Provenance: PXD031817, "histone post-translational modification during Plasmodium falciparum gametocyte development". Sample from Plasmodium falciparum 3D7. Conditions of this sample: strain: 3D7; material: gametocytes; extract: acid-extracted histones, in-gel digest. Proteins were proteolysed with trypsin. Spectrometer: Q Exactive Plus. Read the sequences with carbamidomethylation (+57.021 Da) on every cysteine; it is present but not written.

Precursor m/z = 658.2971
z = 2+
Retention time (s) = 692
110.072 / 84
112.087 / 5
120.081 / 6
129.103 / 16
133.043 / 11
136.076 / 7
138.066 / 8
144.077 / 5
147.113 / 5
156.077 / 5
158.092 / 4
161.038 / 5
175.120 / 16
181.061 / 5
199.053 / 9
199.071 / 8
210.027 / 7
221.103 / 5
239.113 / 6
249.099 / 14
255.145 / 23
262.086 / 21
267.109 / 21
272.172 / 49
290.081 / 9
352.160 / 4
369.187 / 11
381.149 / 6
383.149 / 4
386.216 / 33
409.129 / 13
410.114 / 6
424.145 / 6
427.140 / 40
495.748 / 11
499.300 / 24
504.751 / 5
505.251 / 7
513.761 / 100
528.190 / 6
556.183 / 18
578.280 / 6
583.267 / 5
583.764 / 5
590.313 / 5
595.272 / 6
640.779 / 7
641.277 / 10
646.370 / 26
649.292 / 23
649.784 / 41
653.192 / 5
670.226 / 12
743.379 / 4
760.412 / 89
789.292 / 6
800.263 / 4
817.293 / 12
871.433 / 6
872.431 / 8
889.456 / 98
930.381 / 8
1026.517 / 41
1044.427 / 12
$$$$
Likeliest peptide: CEHENFINPR
How sure: confident
Other contenders: n/a
Chemical formula: C55H82N18O18S
Explained intensity: 84%
Backbone bonds with an ion: 9 of 9
Taxon: Plasmodium falciparum
Neutral mass: 1314.580 Da
Stretches of unproven order: none
What each peak is: y_8++ (513.761), y_7+ (889.456), y_6+ (760.412), immonium H (110.072), y_2+ (272.172), p-NH3++ (649.784), y_8+ (1026.517), b_3+ (427.140), y_3+ (386.216), y_5+ (646.370), y_4+ (499.300), p-H2O++ (649.292), y_2-NH3+ (255.145), internal EH (267.109), a_2+ (262.086), b_4+ (556.183), y_1+ (175.120), internal EH-H2O (249.099), b_3-H2O+ (409.129), b_6+ (817.293), b_5+ (670.226), b_8+ (1044.427), y_3-NH3+ (369.187), a_1+ (133.043), b_2+ (290.081), b_7+ (930.381), y_7-NH3+ (872.431), y_8-NH3++ (505.251), internal EH-CO (239.113), immonium F (120.081), y_9++ (578.280), a_4+ (528.190), y_8-H2O++ (504.751), immonium R-NH3 (112.087), y_6-NH3+ (743.379), y_1-NH3+ (158.092), b_6-NH3+ (800.263)